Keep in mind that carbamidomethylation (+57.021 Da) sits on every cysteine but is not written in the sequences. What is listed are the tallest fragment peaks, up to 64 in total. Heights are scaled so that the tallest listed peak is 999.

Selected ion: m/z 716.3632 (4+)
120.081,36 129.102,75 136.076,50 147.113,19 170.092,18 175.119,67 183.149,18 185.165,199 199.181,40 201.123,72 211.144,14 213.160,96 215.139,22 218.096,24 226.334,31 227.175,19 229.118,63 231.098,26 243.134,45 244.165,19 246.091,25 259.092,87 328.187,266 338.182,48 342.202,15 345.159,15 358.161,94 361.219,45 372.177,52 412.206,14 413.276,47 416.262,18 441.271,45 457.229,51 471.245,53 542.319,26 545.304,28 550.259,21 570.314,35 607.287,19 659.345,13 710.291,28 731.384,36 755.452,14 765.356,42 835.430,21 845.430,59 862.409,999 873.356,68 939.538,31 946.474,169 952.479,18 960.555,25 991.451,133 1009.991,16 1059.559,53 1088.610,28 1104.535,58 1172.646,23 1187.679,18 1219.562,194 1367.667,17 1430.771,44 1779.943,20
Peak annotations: Y immonium at 136.076; y1 at 175.119; a2 at 199.181; b2 at 227.175; y2 at 338.182; y4 at 550.259; y5 at 710.291; b7 at 835.430; y6 at 873.356; b16 at 1779.943
Proposed peptides: {"IIENLHDVAYKNALANPLYCPDYR": 0.90}
Modifications: only the fixed ones
Theoretical neutral mass: 2861.4170 Da
Cleavages seen: 8 of 23
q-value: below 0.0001
Taxon: Rattus norvegicus
Precursor neutral mass: 2861.424 Da

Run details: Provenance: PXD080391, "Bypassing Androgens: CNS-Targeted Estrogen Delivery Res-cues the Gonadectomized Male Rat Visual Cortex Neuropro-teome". The sample was taken from Rattus norvegicus. Sample details: strain: Brown Norway; material: visual cortex; treatment: orchiectomy. Protein digestion was performed with trypsin. The instrument in this experiment was Orbitrap Exploris 480.